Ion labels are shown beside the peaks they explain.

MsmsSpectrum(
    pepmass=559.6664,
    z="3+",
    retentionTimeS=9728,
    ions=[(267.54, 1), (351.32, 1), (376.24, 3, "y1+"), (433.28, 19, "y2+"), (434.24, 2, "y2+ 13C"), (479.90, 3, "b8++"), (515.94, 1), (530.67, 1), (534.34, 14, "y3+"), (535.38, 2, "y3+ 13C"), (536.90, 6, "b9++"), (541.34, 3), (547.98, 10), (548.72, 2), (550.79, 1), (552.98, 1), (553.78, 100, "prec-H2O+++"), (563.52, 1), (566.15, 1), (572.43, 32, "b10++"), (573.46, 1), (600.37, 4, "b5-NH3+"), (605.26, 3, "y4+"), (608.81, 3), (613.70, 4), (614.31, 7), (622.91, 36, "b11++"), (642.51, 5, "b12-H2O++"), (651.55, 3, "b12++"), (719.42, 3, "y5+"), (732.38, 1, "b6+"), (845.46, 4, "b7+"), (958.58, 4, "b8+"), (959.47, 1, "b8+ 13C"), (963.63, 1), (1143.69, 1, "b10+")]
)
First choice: RSFLLDLLNATGK(+229.16) (confidence 99%)
Mods: a TMT 6/10/11-plex tag on K13 | Theoretical neutral mass: 1675.9824 Da | Precursor mass error: -3.0 ppm | Intensity explained: 86% | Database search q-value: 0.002 | Taxon: Homo sapiens | Residues the ladder does not order: R1-D6

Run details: The sample material stems from Homo sapiens. Proteolysis was carried out with trypsin. MS2 spectra: CID, acquired on Orbitrap Fusion. Low-resolution MS/MS; allow 0.5 m/z on fragment masses.